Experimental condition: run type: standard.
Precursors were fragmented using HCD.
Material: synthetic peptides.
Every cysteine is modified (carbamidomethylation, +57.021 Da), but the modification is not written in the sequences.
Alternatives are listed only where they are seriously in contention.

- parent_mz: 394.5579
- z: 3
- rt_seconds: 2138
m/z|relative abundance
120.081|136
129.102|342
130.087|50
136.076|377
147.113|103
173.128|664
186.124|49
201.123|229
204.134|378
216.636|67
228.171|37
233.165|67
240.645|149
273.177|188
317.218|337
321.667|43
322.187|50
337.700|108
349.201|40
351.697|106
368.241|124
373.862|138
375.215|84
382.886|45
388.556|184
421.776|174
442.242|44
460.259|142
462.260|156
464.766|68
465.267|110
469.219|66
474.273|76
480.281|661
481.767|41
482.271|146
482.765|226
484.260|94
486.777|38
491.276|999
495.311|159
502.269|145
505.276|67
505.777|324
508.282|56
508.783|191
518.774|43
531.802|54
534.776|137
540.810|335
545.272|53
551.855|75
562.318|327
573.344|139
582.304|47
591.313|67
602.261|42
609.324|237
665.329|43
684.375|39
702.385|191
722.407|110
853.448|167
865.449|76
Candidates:
1) TVKMLEYLGK - 0.99
Molecular formula: C54H92N12O15S
Fragment ions:
y8++: 491.28
a2: 173.13
y4: 480.28
y2: 204.13
Imm-Y: 136.08
y1-H2O: 129.10
y3: 317.22
y9++: 540.81
y5: 609.32
b2: 201.12
y8-NH3++: 482.77
b6: 702.39
prec-H2O+++: 388.56
y7: 853.45
y4++: 240.65
y8-H2O++: 482.27
KMLE internal: 502.27
b4: 460.26
b5: 573.34
y6: 722.41
b6++: 351.70
y1: 147.11
b7: 865.45
y5-H2O: 591.31
y9-H2O++: 531.80
y1-NH3: 130.09
y2-H2O: 186.12
b6-H2O: 684.38
VK internal: 228.17